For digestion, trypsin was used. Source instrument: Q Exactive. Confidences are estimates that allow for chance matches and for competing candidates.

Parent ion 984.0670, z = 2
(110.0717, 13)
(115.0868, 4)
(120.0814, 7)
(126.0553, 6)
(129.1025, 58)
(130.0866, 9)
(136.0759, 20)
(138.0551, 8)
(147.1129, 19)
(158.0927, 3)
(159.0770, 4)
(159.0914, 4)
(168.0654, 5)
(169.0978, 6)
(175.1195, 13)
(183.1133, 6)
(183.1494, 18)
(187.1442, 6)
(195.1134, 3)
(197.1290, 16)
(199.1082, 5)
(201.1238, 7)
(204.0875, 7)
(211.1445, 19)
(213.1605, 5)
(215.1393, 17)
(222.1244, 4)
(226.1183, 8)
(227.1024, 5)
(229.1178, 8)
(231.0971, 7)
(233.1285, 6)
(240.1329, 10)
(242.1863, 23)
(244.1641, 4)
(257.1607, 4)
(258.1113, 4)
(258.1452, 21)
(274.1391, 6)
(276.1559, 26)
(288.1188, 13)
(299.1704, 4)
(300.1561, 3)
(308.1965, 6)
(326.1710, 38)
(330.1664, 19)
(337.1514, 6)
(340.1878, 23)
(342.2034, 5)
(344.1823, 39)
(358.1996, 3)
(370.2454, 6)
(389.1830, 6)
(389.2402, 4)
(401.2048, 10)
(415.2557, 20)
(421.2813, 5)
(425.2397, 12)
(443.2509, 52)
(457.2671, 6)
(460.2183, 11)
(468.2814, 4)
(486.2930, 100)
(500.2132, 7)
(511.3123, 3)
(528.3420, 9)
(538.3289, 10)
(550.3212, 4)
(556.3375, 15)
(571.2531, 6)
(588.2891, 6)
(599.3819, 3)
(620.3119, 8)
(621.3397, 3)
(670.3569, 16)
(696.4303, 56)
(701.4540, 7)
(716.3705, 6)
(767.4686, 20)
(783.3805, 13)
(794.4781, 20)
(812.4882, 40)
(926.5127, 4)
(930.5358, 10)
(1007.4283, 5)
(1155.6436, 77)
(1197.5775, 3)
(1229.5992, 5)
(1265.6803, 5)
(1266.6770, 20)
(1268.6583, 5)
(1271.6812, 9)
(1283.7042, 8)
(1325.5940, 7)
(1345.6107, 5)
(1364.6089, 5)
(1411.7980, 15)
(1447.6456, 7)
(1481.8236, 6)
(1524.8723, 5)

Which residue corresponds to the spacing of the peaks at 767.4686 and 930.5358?
Gap 163.0672: tyrosine (Y), residue mass 163.0633.

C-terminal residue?
The residue is lysine (K).

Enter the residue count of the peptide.
17 amino acid residues.

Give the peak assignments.
y1 +K at 147.1129 | y2 +E at 276.1559 | y3 +I at 389.2402 | y4 +P at 486.2930 | y5 +L at 599.3819 | y6 +P at 696.4303 | y7 +A at 767.4686 | y8 +Y at 930.5358 | y10 +PQ at 1155.6436 | y11 +Q at 1283.7042 | y12 +K at 1411.7980 | y13 +L at 1524.8723 | b2 +LT at 215.1393 | b3 +E at 344.1823 | b4 +V at 443.2509 | b5 +L at 556.3375 | b7 +KQ at 812.4882 | y1-H2O at 129.1025 | y1-NH3 at 130.0866 | y2-H2O at 258.1452 | y4-H2O at 468.2814 | y11-H2O at 1265.6803 | y11-NH3 at 1266.6770 | b2-H2O at 197.1290 | b3-H2O at 326.1710 | b4-H2O at 425.2397 | b5-H2O at 538.3289 | b7-H2O at 794.4781 | a2 at 187.1442 | a4 at 415.2557 | a5 at 528.3420 | int AP at 169.0978 | int PL-CO at 183.1494 | int EV-CO at 201.1238 | int PL at 211.1445 | int VL at 213.1605 | int QP at 226.1183 | int EV at 229.1178 | int TE at 231.0971 | int LK at 242.1863 | int KQ at 257.1607 | int PLP at 308.1965 | int TEV at 330.1664 | int PIE at 340.1878 | int EVL at 342.2034 | int LKQ at 370.2454 | int PQY at 389.1830 | int PLPI at 421.2813 | int PQYA at 460.2183 | int PLPIE at 550.3212 | int PQYAPL at 670.3569 | Imm-Y at 136.0759

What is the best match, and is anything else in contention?
- LTEVLKQPQYAPLPIEK | 0.99

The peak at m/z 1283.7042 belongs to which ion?
m/z 1283.7042 is assigned as y11, that is, the last 11 residues (QPQYAPLPIEK), charge 1+.